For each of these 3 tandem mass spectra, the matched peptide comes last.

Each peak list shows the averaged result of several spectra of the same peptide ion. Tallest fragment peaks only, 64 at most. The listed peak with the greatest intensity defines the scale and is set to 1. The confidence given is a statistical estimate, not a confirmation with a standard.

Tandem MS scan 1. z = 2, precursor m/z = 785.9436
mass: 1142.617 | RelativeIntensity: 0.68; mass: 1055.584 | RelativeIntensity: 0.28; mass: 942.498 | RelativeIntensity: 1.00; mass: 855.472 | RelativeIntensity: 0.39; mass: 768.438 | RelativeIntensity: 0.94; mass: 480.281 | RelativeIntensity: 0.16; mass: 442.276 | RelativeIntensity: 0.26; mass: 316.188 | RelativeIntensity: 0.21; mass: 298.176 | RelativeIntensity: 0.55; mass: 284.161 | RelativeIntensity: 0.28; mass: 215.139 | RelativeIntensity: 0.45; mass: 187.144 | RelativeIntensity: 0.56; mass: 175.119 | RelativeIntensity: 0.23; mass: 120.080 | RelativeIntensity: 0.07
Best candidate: TLTISISSPASAPIGR
Probability: 99%
Modified residues: none
Molecular formula: C68H119N19O23
Calculated monoisotopic mass: 1569.8726 Da
Species: Homo sapiens
Peak assignments:
mass: 1142.617 | RelativeIntensity: 0.68 | ann: y12; mass: 1055.584 | RelativeIntensity: 0.28 | ann: y11; mass: 942.498 | RelativeIntensity: 1.00 | ann: y10; mass: 855.472 | RelativeIntensity: 0.39 | ann: y9; mass: 768.438 | RelativeIntensity: 0.94 | ann: y8; mass: 480.281 | RelativeIntensity: 0.16 | ann: ?; mass: 442.276 | RelativeIntensity: 0.26 | ann: y4; mass: 316.188 | RelativeIntensity: 0.21 | ann: b3; mass: 298.176 | RelativeIntensity: 0.55 | ann: b3-H2O; mass: 284.161 | RelativeIntensity: 0.28 | ann: ?; mass: 215.139 | RelativeIntensity: 0.45 | ann: b2; mass: 187.144 | RelativeIntensity: 0.56 | ann: a2; mass: 175.119 | RelativeIntensity: 0.23 | ann: y1; mass: 120.080 | RelativeIntensity: 0.07 | ann: ?

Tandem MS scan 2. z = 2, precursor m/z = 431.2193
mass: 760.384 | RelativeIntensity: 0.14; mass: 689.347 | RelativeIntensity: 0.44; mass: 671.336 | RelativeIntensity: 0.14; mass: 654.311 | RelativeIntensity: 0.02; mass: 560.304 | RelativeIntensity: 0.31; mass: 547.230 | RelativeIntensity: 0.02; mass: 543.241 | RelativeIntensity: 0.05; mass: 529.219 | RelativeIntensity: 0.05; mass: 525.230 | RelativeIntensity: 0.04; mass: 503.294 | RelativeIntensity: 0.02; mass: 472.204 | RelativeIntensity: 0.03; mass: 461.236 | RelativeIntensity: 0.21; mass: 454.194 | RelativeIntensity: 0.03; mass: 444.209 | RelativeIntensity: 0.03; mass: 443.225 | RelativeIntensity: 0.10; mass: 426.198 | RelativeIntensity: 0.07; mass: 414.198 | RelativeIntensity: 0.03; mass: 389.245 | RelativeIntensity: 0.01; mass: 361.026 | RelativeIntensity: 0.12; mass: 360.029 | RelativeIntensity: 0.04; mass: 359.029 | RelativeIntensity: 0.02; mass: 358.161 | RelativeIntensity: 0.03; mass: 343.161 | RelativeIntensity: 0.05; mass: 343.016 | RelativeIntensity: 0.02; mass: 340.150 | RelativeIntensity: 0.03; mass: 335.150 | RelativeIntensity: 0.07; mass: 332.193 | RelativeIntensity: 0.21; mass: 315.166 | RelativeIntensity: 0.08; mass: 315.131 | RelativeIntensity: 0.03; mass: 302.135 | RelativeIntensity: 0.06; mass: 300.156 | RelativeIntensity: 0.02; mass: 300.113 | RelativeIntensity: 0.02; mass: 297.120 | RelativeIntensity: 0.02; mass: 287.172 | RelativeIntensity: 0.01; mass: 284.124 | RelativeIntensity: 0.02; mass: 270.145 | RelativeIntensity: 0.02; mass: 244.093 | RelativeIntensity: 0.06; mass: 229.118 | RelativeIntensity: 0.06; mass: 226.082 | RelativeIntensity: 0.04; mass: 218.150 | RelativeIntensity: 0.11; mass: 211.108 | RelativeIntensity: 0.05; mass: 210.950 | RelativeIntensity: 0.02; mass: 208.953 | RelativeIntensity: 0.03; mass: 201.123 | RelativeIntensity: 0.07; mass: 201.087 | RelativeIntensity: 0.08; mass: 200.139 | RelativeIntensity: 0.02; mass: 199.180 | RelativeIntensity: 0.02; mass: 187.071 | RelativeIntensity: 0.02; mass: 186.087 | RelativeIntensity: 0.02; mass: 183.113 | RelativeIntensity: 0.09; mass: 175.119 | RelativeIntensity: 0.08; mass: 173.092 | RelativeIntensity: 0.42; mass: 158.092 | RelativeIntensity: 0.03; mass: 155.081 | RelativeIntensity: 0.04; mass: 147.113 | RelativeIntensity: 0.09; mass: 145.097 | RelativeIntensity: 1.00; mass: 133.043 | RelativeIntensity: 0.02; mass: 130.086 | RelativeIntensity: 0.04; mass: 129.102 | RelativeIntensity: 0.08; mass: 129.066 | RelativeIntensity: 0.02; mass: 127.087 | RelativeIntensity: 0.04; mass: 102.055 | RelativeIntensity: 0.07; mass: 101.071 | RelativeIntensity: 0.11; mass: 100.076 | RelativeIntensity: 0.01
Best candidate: TAEVENAK
Probability: 99%
Modified residues: none
Molecular formula: C35H60N10O15
Calculated monoisotopic mass: 860.4240 Da
Peak assignments:
mass: 760.384 | RelativeIntensity: 0.14 | ann: y7; mass: 689.347 | RelativeIntensity: 0.44 | ann: y6; mass: 671.336 | RelativeIntensity: 0.14 | ann: y6-H2O; mass: 654.311 | RelativeIntensity: 0.02 | ann: ?; mass: 560.304 | RelativeIntensity: 0.31 | ann: y5; mass: 547.230 | RelativeIntensity: 0.02 | ann: ?; mass: 543.241 | RelativeIntensity: 0.05 | ann: ?; mass: 529.219 | RelativeIntensity: 0.05 | ann: ?; mass: 525.230 | RelativeIntensity: 0.04 | ann: ?; mass: 503.294 | RelativeIntensity: 0.02 | ann: ?; mass: 472.204 | RelativeIntensity: 0.03 | ann: internal EVEN; mass: 461.236 | RelativeIntensity: 0.21 | ann: y4; mass: 454.194 | RelativeIntensity: 0.03 | ann: ?; mass: 444.209 | RelativeIntensity: 0.03 | ann: y4-NH3; mass: 443.225 | RelativeIntensity: 0.10 | ann: y4-H2O; mass: 426.198 | RelativeIntensity: 0.07 | ann: ?; mass: 414.198 | RelativeIntensity: 0.03 | ann: internal VENA; mass: 389.245 | RelativeIntensity: 0.01 | ann: ?; mass: 361.026 | RelativeIntensity: 0.12 | ann: ?; mass: 360.029 | RelativeIntensity: 0.04 | ann: ?; mass: 359.029 | RelativeIntensity: 0.02 | ann: ?; mass: 358.161 | RelativeIntensity: 0.03 | ann: internal EVE; mass: 343.161 | RelativeIntensity: 0.05 | ann: internal VEN; mass: 343.016 | RelativeIntensity: 0.02 | ann: ?; mass: 340.150 | RelativeIntensity: 0.03 | ann: internal EVE-H2O; mass: 335.150 | RelativeIntensity: 0.07 | ann: ?; mass: 332.193 | RelativeIntensity: 0.21 | ann: y3; mass: 315.166 | RelativeIntensity: 0.08 | ann: y3-NH3; mass: 315.131 | RelativeIntensity: 0.03 | ann: internal ENA; mass: 302.135 | RelativeIntensity: 0.06 | ann: b3; mass: 300.156 | RelativeIntensity: 0.02 | ann: internal AEV; mass: 300.113 | RelativeIntensity: 0.02 | ann: ?; mass: 297.120 | RelativeIntensity: 0.02 | ann: internal ENA-H2O; mass: 287.172 | RelativeIntensity: 0.01 | ann: ?; mass: 284.124 | RelativeIntensity: 0.02 | ann: b3-H2O; mass: 270.145 | RelativeIntensity: 0.02 | ann: ?; mass: 244.093 | RelativeIntensity: 0.06 | ann: internal EN; mass: 229.118 | RelativeIntensity: 0.06 | ann: internal EV; mass: 226.082 | RelativeIntensity: 0.04 | ann: internal EN-H2O; mass: 218.150 | RelativeIntensity: 0.11 | ann: y2; mass: 211.108 | RelativeIntensity: 0.05 | ann: internal EV-H2O; mass: 210.950 | RelativeIntensity: 0.02 | ann: ?; mass: 208.953 | RelativeIntensity: 0.03 | ann: ?; mass: 201.123 | RelativeIntensity: 0.07 | ann: y2-NH3; mass: 201.087 | RelativeIntensity: 0.08 | ann: internal AE; mass: 200.139 | RelativeIntensity: 0.02 | ann: y2-H2O; mass: 199.180 | RelativeIntensity: 0.02 | ann: ?; mass: 187.071 | RelativeIntensity: 0.02 | ann: ?; mass: 186.087 | RelativeIntensity: 0.02 | ann: internal NA; mass: 183.113 | RelativeIntensity: 0.09 | ann: ?; mass: 175.119 | RelativeIntensity: 0.08 | ann: ?; mass: 173.092 | RelativeIntensity: 0.42 | ann: b2; mass: 158.092 | RelativeIntensity: 0.03 | ann: internal NA-CO; mass: 155.081 | RelativeIntensity: 0.04 | ann: b2-H2O; mass: 147.113 | RelativeIntensity: 0.09 | ann: y1; mass: 145.097 | RelativeIntensity: 1.00 | ann: a2; mass: 133.043 | RelativeIntensity: 0.02 | ann: ?; mass: 130.086 | RelativeIntensity: 0.04 | ann: y1-NH3; mass: 129.102 | RelativeIntensity: 0.08 | ann: y1-H2O; mass: 129.066 | RelativeIntensity: 0.02 | ann: ?; mass: 127.087 | RelativeIntensity: 0.04 | ann: ?; mass: 102.055 | RelativeIntensity: 0.07 | ann: immonium E; mass: 101.071 | RelativeIntensity: 0.11 | ann: ?; mass: 100.076 | RelativeIntensity: 0.01 | ann: ?

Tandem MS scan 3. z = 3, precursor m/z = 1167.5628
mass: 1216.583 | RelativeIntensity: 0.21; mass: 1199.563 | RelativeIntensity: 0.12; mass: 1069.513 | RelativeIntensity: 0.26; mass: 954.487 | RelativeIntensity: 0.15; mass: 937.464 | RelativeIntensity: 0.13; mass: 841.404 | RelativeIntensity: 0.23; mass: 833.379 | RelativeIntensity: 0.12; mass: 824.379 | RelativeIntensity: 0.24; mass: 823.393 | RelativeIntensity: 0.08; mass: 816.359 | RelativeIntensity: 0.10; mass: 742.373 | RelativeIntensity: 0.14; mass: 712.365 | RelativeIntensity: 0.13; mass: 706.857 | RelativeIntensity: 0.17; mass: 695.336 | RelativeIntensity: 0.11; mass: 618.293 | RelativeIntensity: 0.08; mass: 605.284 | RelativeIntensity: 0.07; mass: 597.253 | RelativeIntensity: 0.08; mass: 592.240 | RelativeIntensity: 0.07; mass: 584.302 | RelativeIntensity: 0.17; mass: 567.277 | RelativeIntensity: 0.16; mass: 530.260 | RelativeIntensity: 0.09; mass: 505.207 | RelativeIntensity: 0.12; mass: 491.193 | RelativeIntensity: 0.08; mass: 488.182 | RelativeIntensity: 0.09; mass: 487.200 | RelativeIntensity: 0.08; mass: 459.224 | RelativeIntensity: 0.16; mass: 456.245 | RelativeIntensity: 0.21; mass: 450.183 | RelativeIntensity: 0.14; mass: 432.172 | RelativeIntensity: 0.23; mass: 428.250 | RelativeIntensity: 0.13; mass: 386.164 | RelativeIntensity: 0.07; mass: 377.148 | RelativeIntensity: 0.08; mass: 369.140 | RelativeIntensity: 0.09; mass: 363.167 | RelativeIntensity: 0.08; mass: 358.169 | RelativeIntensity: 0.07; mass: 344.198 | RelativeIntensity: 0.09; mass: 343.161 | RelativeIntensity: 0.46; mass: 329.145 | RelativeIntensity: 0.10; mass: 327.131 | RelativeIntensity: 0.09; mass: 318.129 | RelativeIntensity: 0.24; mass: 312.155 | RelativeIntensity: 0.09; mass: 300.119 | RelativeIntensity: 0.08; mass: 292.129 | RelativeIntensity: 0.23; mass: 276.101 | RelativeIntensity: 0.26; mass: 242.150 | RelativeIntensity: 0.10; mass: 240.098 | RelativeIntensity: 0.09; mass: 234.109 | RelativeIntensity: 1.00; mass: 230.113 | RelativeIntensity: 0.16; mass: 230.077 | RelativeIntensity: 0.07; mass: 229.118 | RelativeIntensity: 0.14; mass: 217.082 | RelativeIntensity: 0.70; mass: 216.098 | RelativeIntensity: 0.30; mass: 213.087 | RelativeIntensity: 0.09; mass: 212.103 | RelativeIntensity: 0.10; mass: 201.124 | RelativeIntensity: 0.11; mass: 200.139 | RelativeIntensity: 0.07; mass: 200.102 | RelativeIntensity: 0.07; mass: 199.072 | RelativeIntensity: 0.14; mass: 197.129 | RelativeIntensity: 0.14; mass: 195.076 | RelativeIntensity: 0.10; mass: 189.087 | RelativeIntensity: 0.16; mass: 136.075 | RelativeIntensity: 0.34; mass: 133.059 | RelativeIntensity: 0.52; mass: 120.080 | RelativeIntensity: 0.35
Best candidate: LDNLQQEIDFLTALYQAELSQM(ox)QTQISETN
Probability: 90%
Modified residues: oxidation on M22
Molecular formula: C150H238N38O56S
Calculated monoisotopic mass: 3499.6665 Da
Species: Homo sapiens
Peak assignments:
mass: 1216.583 | RelativeIntensity: 0.21 | ann: b10; mass: 1199.563 | RelativeIntensity: 0.12 | ann: b10-NH3; mass: 1069.513 | RelativeIntensity: 0.26 | ann: b9; mass: 954.487 | RelativeIntensity: 0.15 | ann: b8; mass: 937.464 | RelativeIntensity: 0.13 | ann: b8-NH3; mass: 841.404 | RelativeIntensity: 0.23 | ann: b7; mass: 833.379 | RelativeIntensity: 0.12 | ann: ?; mass: 824.379 | RelativeIntensity: 0.24 | ann: b7-NH3; mass: 823.393 | RelativeIntensity: 0.08 | ann: b7-H2O; mass: 816.359 | RelativeIntensity: 0.10 | ann: ?; mass: 742.373 | RelativeIntensity: 0.14 | ann: ?; mass: 712.365 | RelativeIntensity: 0.13 | ann: b6; mass: 706.857 | RelativeIntensity: 0.17 | ann: ?; mass: 695.336 | RelativeIntensity: 0.11 | ann: b6-NH3; mass: 618.293 | RelativeIntensity: 0.08 | ann: ?; mass: 605.284 | RelativeIntensity: 0.07 | ann: ?; mass: 597.253 | RelativeIntensity: 0.08 | ann: ?; mass: 592.240 | RelativeIntensity: 0.07 | ann: ?; mass: 584.302 | RelativeIntensity: 0.17 | ann: b5; mass: 567.277 | RelativeIntensity: 0.16 | ann: b5-NH3; mass: 530.260 | RelativeIntensity: 0.09 | ann: ?; mass: 505.207 | RelativeIntensity: 0.12 | ann: internal QM(ox)QT; mass: 491.193 | RelativeIntensity: 0.08 | ann: internal SQM(ox)Q; mass: 488.182 | RelativeIntensity: 0.09 | ann: ?; mass: 487.200 | RelativeIntensity: 0.08 | ann: ?; mass: 459.224 | RelativeIntensity: 0.16 | ann: ?; mass: 456.245 | RelativeIntensity: 0.21 | ann: b4; mass: 450.183 | RelativeIntensity: 0.14 | ann: y4; mass: 432.172 | RelativeIntensity: 0.23 | ann: y4-H2O; mass: 428.250 | RelativeIntensity: 0.13 | ann: a4; mass: 386.164 | RelativeIntensity: 0.07 | ann: internal QQE; mass: 377.148 | RelativeIntensity: 0.08 | ann: internal M(ox)QT; mass: 369.140 | RelativeIntensity: 0.09 | ann: ?; mass: 363.167 | RelativeIntensity: 0.08 | ann: internal YQA; mass: 358.169 | RelativeIntensity: 0.07 | ann: internal QTQ; mass: 344.198 | RelativeIntensity: 0.09 | ann: ?; mass: 343.161 | RelativeIntensity: 0.46 | ann: b3; mass: 329.145 | RelativeIntensity: 0.10 | ann: internal QAE; mass: 327.131 | RelativeIntensity: 0.09 | ann: ?; mass: 318.129 | RelativeIntensity: 0.24 | ann: internal SET; mass: 312.155 | RelativeIntensity: 0.09 | ann: ?; mass: 300.119 | RelativeIntensity: 0.08 | ann: internal SET-H2O; mass: 292.129 | RelativeIntensity: 0.23 | ann: internal YQ; mass: 276.101 | RelativeIntensity: 0.26 | ann: internal QM(ox); mass: 242.150 | RelativeIntensity: 0.10 | ann: internal LQ; mass: 240.098 | RelativeIntensity: 0.09 | ann: ?; mass: 234.109 | RelativeIntensity: 1.00 | ann: y2; mass: 230.113 | RelativeIntensity: 0.16 | ann: internal QT; mass: 230.077 | RelativeIntensity: 0.07 | ann: internal DN; mass: 229.118 | RelativeIntensity: 0.14 | ann: b2; mass: 217.082 | RelativeIntensity: 0.70 | ann: y2-NH3; mass: 216.098 | RelativeIntensity: 0.30 | ann: y2-H2O; mass: 213.087 | RelativeIntensity: 0.09 | ann: ?; mass: 212.103 | RelativeIntensity: 0.10 | ann: internal QT-H2O; mass: 201.124 | RelativeIntensity: 0.11 | ann: a2; mass: 200.139 | RelativeIntensity: 0.07 | ann: ?; mass: 200.102 | RelativeIntensity: 0.07 | ann: internal QA; mass: 199.072 | RelativeIntensity: 0.14 | ann: ?; mass: 197.129 | RelativeIntensity: 0.14 | ann: ?; mass: 195.076 | RelativeIntensity: 0.10 | ann: ?; mass: 189.087 | RelativeIntensity: 0.16 | ann: ?; mass: 136.075 | RelativeIntensity: 0.34 | ann: immonium Y; mass: 133.059 | RelativeIntensity: 0.52 | ann: y1; mass: 120.080 | RelativeIntensity: 0.35 | ann: immonium F

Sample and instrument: Sample origin: Homo sapiens. Fragmented using HCD.